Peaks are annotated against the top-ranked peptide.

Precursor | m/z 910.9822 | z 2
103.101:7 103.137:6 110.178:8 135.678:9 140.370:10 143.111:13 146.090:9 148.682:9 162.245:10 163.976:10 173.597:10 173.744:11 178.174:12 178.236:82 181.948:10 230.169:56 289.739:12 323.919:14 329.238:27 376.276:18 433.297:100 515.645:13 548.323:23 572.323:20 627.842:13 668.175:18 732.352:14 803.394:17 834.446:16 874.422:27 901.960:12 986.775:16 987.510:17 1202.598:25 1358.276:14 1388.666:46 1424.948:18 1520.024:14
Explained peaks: {"y1": 376.28, "y2": 433.30, "y3": 548.32, "y7": 834.45, "b1": 329.24, "b3": 572.32, "b4": 732.35, "b5": 803.39, "b6": 874.42, "b7": 987.51, "b10": 1202.60, "b12": 1388.67, "intact tag": 230.17}
Best hit: (tmt)-VENC(cam)AALSGAAN(deam)GK(tmt)
Estimated confidence: very high, 99%
Calculated mass: 1819.9504 Da
Backbone bonds with an ion: 10 of 13
Protein's organism: Felis catus

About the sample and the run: The sample under study is from Felis catus. Sample conditions: material: kidney cortex. Proteolysis: trypsin. Which instrument? Orbitrap Fusion Lumos.